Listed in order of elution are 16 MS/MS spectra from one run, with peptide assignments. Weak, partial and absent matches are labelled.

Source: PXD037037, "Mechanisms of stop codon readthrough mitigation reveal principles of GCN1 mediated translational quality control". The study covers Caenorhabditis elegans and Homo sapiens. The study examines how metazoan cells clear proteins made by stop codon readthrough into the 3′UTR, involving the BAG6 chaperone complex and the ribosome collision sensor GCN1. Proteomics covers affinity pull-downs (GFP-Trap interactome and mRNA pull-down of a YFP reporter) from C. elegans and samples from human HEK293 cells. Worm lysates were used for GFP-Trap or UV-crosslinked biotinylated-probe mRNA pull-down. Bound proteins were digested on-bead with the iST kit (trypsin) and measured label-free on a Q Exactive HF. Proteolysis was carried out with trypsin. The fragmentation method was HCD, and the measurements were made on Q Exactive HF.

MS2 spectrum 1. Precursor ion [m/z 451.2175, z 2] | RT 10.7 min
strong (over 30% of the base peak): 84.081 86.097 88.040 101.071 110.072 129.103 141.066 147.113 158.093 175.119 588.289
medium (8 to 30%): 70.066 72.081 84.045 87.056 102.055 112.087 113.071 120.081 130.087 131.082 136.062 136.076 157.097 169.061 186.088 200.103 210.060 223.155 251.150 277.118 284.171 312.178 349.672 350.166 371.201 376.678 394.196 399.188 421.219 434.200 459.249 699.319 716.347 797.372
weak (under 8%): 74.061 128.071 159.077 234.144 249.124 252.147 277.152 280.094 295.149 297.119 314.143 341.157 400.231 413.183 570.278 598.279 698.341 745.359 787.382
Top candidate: NAQEFHR
ID confidence: 99%
Runners-up: none
PTMs: none
Calculated monoisotopic mass: 900.4202 Da
Intensity explained: 47%
Neutral mass: 900.420 Da
Peak assignments:
- 84.05: imm E-H2O
- 87.06: a1
- 101.07: imm Q
- 102.06: imm E
- 110.07: imm H
- 112.09: imm R-NH3
- 120.08: imm F
- 158.09: a2
- 169.06: b2-NH3
- 175.12: y1
- 186.09: b2
- 295.15: y2-NH3
- 297.12: b3-NH3
- 312.18: y2
- 314.14: b3
- 349.67: y5-H2O²⁺
- 350.17: y5-NH3²⁺
- 394.20: y6²⁺
- 459.25: y3
- 570.28: y4-H2O
- 588.29: y4
- 698.34: y5-H2O
- 699.32: y5-NH3
- 716.35: y5
- 787.38: y6

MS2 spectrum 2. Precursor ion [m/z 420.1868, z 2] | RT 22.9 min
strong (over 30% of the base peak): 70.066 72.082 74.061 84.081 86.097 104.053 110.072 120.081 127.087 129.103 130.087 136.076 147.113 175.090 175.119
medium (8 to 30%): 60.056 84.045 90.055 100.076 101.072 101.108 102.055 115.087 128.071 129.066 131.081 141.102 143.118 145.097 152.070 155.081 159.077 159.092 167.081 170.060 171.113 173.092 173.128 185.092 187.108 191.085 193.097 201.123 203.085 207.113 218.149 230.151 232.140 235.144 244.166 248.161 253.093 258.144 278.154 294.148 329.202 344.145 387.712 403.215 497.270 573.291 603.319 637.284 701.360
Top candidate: AMLDDM[Oxidation]K
ID confidence: 90%
Runners-up: none
PTMs: oxidation on M6
Calculated monoisotopic mass: 838.3565 Da
Intensity explained: 36%
Neutral mass: 838.359 Da
Peak assignments:
- 84.08: imm K-NH3
- 86.10: imm L/I
- 101.11: imm K
- 104.05: imm M
- 129.10: y1-H2O
- 130.09: y1-NH3
- 147.11: y1
- 175.09: a2
- 203.09: b2
- 230.15: y2-CH4SO
- 294.15: y2
- 344.15: internal-LDD
- 573.29: y5-CH4SO
- 637.28: y5

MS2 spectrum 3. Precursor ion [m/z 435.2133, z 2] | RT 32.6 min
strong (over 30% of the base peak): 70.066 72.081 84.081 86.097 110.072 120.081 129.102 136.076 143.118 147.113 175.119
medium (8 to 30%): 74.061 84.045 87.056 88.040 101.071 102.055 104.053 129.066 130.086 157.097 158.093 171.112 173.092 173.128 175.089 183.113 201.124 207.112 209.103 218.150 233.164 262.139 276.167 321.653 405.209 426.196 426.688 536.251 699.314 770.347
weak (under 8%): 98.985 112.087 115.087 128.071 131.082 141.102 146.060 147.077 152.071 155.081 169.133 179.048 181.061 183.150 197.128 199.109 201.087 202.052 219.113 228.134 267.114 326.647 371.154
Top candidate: VAYMETR
ID confidence: 99%
Runners-up: none
PTMs: none
Calculated monoisotopic mass: 868.4113 Da
Intensity explained: 38%
Neutral mass: 868.412 Da
Peak assignments:
- 72.08: imm V
- 74.06: imm T
- 84.05: imm E-H2O
- 102.06: imm E
- 104.05: imm M
- 112.09: imm R-NH3
- 136.08: imm Y
- 143.12: a2
- 158.09: y1-NH3
- 171.11: b2
- 175.12: y1
- 276.17: y2
- 405.21: y3
- 536.25: y4
- 699.31: y5
- 770.35: y6

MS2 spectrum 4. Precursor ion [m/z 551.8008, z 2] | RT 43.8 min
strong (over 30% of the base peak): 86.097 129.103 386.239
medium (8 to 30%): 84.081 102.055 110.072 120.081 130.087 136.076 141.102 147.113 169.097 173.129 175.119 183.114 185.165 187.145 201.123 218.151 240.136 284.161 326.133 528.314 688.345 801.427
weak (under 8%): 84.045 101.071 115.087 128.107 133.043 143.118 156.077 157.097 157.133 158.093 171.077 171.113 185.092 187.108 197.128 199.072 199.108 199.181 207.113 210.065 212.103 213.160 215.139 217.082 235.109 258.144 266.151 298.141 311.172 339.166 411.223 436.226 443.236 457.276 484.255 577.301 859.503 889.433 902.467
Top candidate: VTTLC[Carbamidomethyl]AAPAAK
ID confidence: 99%
Runners-up: none
PTMs: carbamidomethylation on C5
Calculated monoisotopic mass: 1101.5852 Da
Intensity explained: 60%
Neutral mass: 1101.587 Da
Peak assignments:
- 84.08: imm K-NH3
- 86.10: imm L/I
- 129.10: y1-H2O
- 130.09: y1-NH3
- 133.04: imm C(cam)
- 141.10: internal-AP-CO
- 147.11: y1
- 169.10: internal-AP
- 173.13: a2
- 183.11: b2-H2O
- 187.15: internal-TL-CO
- 197.13: internal-TL-H2O
- 201.12: b2
- 215.14: internal-TL
- 218.15: y2
- 240.14: internal-AAP
- 284.16: b3-H2O
- 311.17: internal-AAPA
- 386.24: y4
- 457.28: y5
- 528.31: y6
- 688.35: y7
- 801.43: y8
- 902.47: y9

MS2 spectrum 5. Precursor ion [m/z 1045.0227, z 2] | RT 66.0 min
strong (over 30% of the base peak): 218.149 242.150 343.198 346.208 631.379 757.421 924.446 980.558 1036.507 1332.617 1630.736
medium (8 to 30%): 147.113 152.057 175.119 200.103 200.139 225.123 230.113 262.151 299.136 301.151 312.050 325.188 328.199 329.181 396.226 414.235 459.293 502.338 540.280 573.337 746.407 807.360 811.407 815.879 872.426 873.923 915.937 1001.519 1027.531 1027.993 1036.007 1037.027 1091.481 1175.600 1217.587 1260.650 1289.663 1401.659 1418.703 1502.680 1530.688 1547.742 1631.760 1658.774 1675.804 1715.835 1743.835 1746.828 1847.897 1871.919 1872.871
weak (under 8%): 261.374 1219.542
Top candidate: LQTAQEENFRDPSNLQAK
ID confidence: 99%
Runners-up: none
PTMs: none
Calculated monoisotopic mass: 2088.0236 Da
Intensity explained: 73%
Neutral mass: 2088.031 Da
Peak assignments:
- 147.11: y1
- 200.10: internal-AQ
- 200.14: y2-H2O
- 218.15: y2
- 225.12: b2-NH3
- 230.11: internal-QT
- 242.15: b2
- 299.14: internal-PSN
- 301.15: internal-QTA
- 325.19: b3-H2O
- 328.20: y3-H2O
- 329.18: y3-NH3
- 343.20: b3
- 346.21: y3
- 396.23: b4-H2O
- 414.24: b4
- 459.29: y4
- 540.28: internal-PSNLQ
- 573.34: y5
- 757.42: y7
- 807.36: b14-NH3²⁺
- 815.88: b14²⁺
- 872.43: b15²⁺
- 873.92: y15²⁺
- 915.94: y16-NH3²⁺
- 924.45: y16²⁺
- 1036.01: prec-H2O²⁺
- 1036.51: prec-NH3²⁺
- 1217.59: b10
- 1289.66: y11
- 1332.62: b11
- 1401.66: y12-NH3
- 1418.70: y12
- 1547.74: y13
- 1630.74: b14
- 1658.77: y14-NH3
- 1675.80: y14
- 1715.84: a15
- 1743.84: b15
- 1746.83: y15
- 1847.90: y16

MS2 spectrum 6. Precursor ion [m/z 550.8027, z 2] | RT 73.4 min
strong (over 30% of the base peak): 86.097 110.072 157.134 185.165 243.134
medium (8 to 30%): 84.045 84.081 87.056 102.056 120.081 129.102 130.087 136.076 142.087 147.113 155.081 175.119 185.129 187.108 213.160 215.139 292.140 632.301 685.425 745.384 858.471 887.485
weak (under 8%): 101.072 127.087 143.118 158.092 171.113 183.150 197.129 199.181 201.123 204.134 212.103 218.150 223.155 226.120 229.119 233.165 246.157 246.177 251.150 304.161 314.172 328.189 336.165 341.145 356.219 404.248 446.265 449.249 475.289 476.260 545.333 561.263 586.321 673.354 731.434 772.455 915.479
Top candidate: LEILAQEER
ID confidence: 99%
Runners-up: none
PTMs: none
Calculated monoisotopic mass: 1099.5873 Da
Intensity explained: 35%
Neutral mass: 1099.591 Da
Peak assignments:
- 84.05: imm E-H2O
- 86.10: imm L/I
- 101.07: imm Q
- 102.06: imm E
- 158.09: y1-NH3
- 175.12: y1
- 215.14: a2
- 243.13: b2
- 304.16: y2
- 356.22: b3
- 561.26: y4
- 632.30: y5
- 745.38: y6
- 858.47: y7

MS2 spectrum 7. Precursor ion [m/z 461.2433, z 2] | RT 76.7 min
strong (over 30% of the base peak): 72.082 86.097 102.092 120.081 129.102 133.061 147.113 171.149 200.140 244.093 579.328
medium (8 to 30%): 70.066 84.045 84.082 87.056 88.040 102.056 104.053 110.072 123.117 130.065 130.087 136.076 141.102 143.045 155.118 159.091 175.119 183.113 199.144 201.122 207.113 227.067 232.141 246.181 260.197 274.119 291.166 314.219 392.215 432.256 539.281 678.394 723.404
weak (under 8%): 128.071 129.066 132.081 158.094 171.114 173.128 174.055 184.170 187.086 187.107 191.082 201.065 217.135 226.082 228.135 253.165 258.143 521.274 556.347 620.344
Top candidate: DQVFSIGR
ID confidence: 99%
Runners-up: none
PTMs: none
Calculated monoisotopic mass: 920.4716 Da
Intensity explained: 37%
Neutral mass: 920.472 Da
Peak assignments:
- 72.08: imm V
- 84.05: imm Q-NH3
- 86.10: imm L/I
- 88.04: a1
- 120.08: imm F
- 158.09: y1-NH3
- 175.12: y1
- 226.08: b2-H2O
- 227.07: b2-NH3
- 232.14: y2
- 244.09: b2
- 258.14: internal-SIG
- 432.26: y4
- 579.33: y5
- 678.39: y6

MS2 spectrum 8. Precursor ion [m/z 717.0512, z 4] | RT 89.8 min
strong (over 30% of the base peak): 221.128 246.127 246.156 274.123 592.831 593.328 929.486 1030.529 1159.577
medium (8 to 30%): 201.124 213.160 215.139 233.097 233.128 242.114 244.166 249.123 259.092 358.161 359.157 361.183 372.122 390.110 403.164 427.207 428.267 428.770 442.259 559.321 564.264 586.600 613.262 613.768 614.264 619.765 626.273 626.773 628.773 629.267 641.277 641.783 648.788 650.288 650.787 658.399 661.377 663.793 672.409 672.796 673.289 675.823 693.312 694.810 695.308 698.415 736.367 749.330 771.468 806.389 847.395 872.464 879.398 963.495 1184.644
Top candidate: EMEEVC[Carbamidomethyl]GGDTPYM[Oxidation]STNELLEHHDR
ID confidence: 90%
Runners-up: none
PTMs: carbamidomethylation on C6 and oxidation on M13
Calculated monoisotopic mass: 2864.1688 Da
Intensity explained: 16%
Neutral mass: 2864.176 Da
Peak assignments:
- 233.10: a2
- 274.12: y4-NH3²⁺
- 372.12: b3-H2O
- 427.21: y3
- 564.26: y4
- 586.60: y14³⁺
- 619.77: y21⁴⁺
- 675.82: y11²⁺
- 693.31: y5
- 749.33: y12²⁺
- 806.39: y6
- 847.40: y14-CH4SO²⁺
- 879.40: y14²⁺

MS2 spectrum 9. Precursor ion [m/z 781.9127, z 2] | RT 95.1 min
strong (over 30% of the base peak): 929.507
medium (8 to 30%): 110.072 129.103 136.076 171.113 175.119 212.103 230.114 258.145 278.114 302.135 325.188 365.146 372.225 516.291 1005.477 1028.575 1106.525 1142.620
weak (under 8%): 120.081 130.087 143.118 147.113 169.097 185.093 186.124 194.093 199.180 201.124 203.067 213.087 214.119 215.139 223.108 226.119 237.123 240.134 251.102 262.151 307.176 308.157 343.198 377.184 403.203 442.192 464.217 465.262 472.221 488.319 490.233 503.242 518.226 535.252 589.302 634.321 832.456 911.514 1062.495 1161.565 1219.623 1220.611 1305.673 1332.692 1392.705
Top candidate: VASYNVPSQEILSR
ID confidence: 99%
Runners-up: none
PTMs: none
Calculated monoisotopic mass: 1561.8100 Da
Intensity explained: 56%
Neutral mass: 1561.811 Da
Peak assignments:
- 136.08: imm Y
- 143.12: a2
- 171.11: b2
- 175.12: y1
- 185.09: internal-PS
- 186.12: internal-NV-CO
- 201.12: internal-LS
- 214.12: internal-NV
- 223.11: internal-SY-CO
- 240.13: b3-H2O
- 251.10: internal-SY
- 258.15: b3
- 262.15: y2
- 278.11: internal-YN
- 365.15: internal-SYN
- 377.18: internal-YNV
- 403.20: b4-H2O
- 442.19: internal-PSQE
- 464.22: internal-SYNV
- 465.26: y8²⁺
- 488.32: y4
- 518.23: b5-NH3
- 535.25: b5
- 634.32: b6
- 832.46: y7
- 929.51: y8
- 1028.58: y9
- 1142.62: y10
- 1305.67: y11
- 1392.71: y12

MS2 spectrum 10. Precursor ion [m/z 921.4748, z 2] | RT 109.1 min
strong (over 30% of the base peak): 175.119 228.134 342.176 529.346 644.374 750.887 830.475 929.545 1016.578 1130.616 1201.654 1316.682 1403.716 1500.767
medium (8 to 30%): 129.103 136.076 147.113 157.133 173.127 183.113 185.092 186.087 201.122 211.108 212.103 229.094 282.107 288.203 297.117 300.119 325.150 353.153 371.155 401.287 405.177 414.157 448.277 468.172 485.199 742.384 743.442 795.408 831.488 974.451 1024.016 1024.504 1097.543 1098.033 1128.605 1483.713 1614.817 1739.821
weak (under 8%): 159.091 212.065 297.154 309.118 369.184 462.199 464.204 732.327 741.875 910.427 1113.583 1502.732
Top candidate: INNPSDANSVSVDQLIR
ID confidence: 99%
Runners-up: none
PTMs: none
Calculated monoisotopic mass: 1840.9279 Da
Intensity explained: 74%
Neutral mass: 1840.935 Da
Peak assignments:
- 175.12: y1
- 185.09: internal-PS
- 186.09: internal-AN
- 211.11: b2-NH3
- 212.10: internal-NP
- 228.13: b2
- 229.09: internal-NN
- 282.11: internal-PSD-H2O
- 288.20: y2
- 300.12: internal-PSD
- 325.15: b3-NH3
- 342.18: b3
- 371.16: internal-PSDA
- 401.29: y3
- 485.20: internal-PSDAN
- 529.35: y4
- 644.37: y5
- 741.88: y14-H2O²⁺
- 743.44: y6
- 750.89: y14²⁺
- 830.48: y7
- 929.55: y8
- 1016.58: y9
- 1113.58: y10-NH3
- 1130.62: y10
- 1201.65: y11
- 1316.68: y12
- 1403.72: y13
- 1500.77: y14
- 1614.82: y15

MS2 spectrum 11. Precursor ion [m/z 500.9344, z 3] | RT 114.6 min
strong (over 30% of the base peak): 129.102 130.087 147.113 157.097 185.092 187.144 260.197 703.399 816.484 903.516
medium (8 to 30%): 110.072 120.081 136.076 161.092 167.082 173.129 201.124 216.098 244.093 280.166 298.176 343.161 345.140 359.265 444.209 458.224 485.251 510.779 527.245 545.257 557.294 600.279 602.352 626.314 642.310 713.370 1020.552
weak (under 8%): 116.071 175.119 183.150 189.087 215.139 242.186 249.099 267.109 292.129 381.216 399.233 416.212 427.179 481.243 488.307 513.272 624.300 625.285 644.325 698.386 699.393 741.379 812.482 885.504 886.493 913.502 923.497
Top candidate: TIEHPPIIDFYR
ID confidence: 90%
Runners-up: none
PTMs: none
Calculated monoisotopic mass: 1499.7773 Da
Intensity explained: 13%
Neutral mass: 1499.781 Da
Peak assignments:
- 110.07: imm H
- 120.08: imm F
- 136.08: imm Y
- 175.12: y1
- 187.14: a2
- 215.14: b2
- 292.13: y4-NH3²⁺
- 481.24: b4
- 485.25: y3
- 510.78: y8²⁺
- 600.28: y4
- 923.50: y7
- 1020.55: y8

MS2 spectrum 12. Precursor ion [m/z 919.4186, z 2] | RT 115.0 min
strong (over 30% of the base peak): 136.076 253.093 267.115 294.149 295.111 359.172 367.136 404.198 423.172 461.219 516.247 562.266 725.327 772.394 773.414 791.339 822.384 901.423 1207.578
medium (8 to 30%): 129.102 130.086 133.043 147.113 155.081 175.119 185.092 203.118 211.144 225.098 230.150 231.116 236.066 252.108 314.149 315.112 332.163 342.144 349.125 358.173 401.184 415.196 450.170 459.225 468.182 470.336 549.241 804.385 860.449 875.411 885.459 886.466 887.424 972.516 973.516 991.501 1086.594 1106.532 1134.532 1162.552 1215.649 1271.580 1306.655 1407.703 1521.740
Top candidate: DHNTVTDM[Oxidation]SSMIALMR
ID confidence: 55%
Runners-up: DHNTVTDMSSM[Oxidation]IALMR (confidence 20%); DHNTVTDMSSMIALM[Oxidation]R (confidence 10%)
The peaks do not settle the modification site.
Neutral mass: 1836.823 Da
Peak assignments, assuming the first:
- 175.12: y1
- 225.10: a2
- 253.09: b2
- 349.13: b3-H2O
- 367.14: b3
- 450.17: b4-H2O
- 468.18: b4
- 549.24: b5-H2O
- 991.50: y9-CH4SO
- 1106.53: y10-CH4SO
- 1207.58: y11-CH4SO
- 1271.58: y11
- 1306.66: y12-CH4SO
- 1407.70: y13-CH4SO
- 1521.74: y14-CH4SO

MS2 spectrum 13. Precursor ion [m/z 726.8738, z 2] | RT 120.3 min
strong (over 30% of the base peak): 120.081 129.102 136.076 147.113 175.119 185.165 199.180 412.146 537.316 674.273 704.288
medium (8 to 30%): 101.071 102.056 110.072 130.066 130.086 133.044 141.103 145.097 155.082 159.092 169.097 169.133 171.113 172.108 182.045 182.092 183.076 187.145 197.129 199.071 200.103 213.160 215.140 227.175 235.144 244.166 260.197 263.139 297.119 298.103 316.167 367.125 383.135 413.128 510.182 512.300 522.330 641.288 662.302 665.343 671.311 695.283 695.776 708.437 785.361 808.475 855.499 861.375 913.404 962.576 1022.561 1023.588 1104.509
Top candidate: QADDPAFSVYVIK
ID confidence: 99%
Runners-up: none
PTMs: none
Calculated monoisotopic mass: 1451.7296 Da
Intensity explained: 41%
Neutral mass: 1451.733 Da
Peak assignments:
- 101.07: a1
- 120.08: imm F
- 129.10: y1-H2O
- 130.09: y1-NH3
- 136.08: imm Y
- 147.11: y1
- 172.11: a2
- 182.09: b2-H2O
- 183.08: b2-NH3
- 200.10: b2
- 260.20: y2
- 297.12: b3-H2O
- 298.10: b3-NH3
- 316.17: internal-PAF
- 412.15: b4-H2O
- 413.13: b4-NH3
- 510.18: b5-NH3
- 512.30: y9²⁺
- 522.33: y4
- 708.44: y6
- 855.50: y7
- 913.40: b9-H2O
- 1023.59: y9

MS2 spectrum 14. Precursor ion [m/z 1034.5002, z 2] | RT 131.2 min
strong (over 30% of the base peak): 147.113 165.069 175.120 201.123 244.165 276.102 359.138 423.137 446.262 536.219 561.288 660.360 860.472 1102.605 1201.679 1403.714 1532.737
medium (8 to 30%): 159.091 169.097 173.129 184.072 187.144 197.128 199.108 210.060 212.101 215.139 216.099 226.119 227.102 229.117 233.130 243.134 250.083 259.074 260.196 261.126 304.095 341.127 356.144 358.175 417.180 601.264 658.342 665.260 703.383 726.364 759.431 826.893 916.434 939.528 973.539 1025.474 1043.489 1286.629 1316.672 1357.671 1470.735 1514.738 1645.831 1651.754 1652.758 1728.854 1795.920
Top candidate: M[Oxidation]QM[Oxidation]LESDVEITVVDGELK
ID confidence: 99%
Runners-up: none
PTMs: oxidation on M1 and oxidation on M3
Calculated monoisotopic mass: 2066.9752 Da
Intensity explained: 64%
Neutral mass: 2066.986 Da
Peak assignments:
- 147.11: y1
- 173.13: internal-TV-CO
- 187.14: internal-IT-CO
- 197.13: internal-IT-H2O
- 201.12: internal-TV
- 212.10: b2-CH4SO
- 215.14: internal-IT
- 229.12: internal-VE
- 233.13: internal-M[Oxidation]L-CO
- 243.13: internal-LE
- 259.07: b2-NH3
- 260.20: y2
- 261.13: internal-M[Oxidation]L
- 276.10: b2
- 359.14: b3-CH4SO
- 423.14: b3
- 446.26: y4
- 536.22: b4
- 561.29: y5
- 601.26: b5-CH4SO
- 660.36: y6
- 665.26: b5
- 759.43: y7
- 860.47: y8
- 973.54: y9
- 1025.47: prec-H2O²⁺
- 1102.61: y10
- 1201.68: y11
- 1316.67: y12
- 1403.71: y13
- 1514.74: y14-H2O
- 1645.83: y15

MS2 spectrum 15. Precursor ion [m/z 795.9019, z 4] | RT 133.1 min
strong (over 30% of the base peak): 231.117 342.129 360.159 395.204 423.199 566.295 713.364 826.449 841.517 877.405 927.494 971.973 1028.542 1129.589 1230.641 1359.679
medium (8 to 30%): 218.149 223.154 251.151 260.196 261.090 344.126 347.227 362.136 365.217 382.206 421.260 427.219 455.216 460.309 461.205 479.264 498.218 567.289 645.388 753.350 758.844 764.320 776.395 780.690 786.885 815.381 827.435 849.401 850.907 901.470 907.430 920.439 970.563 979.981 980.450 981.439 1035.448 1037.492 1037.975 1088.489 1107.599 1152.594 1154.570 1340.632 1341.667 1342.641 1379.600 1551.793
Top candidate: LDGHPEDIPNYGAHIAIEMHEPVGQLSIK
ID confidence: 99%
Runners-up: none
PTMs: none
Calculated monoisotopic mass: 3179.5710 Da
Intensity explained: 41%
Neutral mass: 3179.578 Da
Peak assignments:
- 260.20: y2
- 342.13: internal-PED
- 347.23: y3
- 382.21: internal-PVGQ
- 395.20: a4
- 421.26: y8²⁺
- 423.20: b4
- 460.31: y4
- 645.39: y6
- 758.84: b14²⁺
- 764.32: b7
- 780.69: b21³⁺
- 815.38: b15²⁺
- 841.52: y8
- 849.40: a8
- 850.91: b16²⁺
- 877.41: b8
- 901.47: y16²⁺
- 907.43: b17²⁺
- 970.56: y9
- 971.97: b18²⁺
- 1037.49: b19²⁺
- 1088.49: b10
- 1107.60: y10
- 1152.59: y21²⁺
- 1379.60: b13
- 1551.79: y14

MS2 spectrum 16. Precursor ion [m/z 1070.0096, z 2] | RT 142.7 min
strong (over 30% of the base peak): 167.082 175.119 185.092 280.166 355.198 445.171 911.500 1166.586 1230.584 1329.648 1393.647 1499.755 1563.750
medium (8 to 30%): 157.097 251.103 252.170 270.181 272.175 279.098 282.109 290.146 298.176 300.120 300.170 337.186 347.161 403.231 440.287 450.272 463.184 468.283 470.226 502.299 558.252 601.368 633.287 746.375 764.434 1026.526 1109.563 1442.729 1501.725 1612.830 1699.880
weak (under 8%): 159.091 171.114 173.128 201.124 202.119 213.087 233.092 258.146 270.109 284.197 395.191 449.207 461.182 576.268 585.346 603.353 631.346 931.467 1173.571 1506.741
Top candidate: YDPSIGIYGM[Oxidation]DFYVVLDR
ID confidence: 99%
Runners-up: none
PTMs: oxidation on M10
Calculated monoisotopic mass: 2138.0030 Da
Intensity explained: 73%
Neutral mass: 2138.005 Da
Peak assignments:
- 175.12: y1
- 251.10: a2
- 258.15: internal-SIG
- 279.10: b2
- 280.17: internal-PSI-H2O
- 282.11: internal-DPS-H2O
- 284.20: internal-IGI
- 290.15: y2
- 298.18: internal-PSI
- 300.12: internal-DPS
- 355.20: internal-PSIG
- 403.23: y3
- 445.17: b4-H2O
- 463.18: b4
- 468.28: internal-PSIGI
- 502.30: y4
- 558.25: b5-H2O
- 576.27: b5
- 601.37: y5
- 631.35: internal-PSIGIY
- 633.29: b6
- 746.38: b7
- 764.43: y6
- 911.50: y7
- 1026.53: y8
- 1109.56: y9-CH4SO
- 1166.59: y10-CH4SO
- 1173.57: y9
- 1230.58: y10
- 1329.65: y11-CH4SO
- 1393.65: y11
- 1442.73: y12-CH4SO
- 1499.76: y13-CH4SO
- 1506.74: y12
- 1563.75: y13
- 1612.83: y14-CH4SO
- 1699.88: y15-CH4SO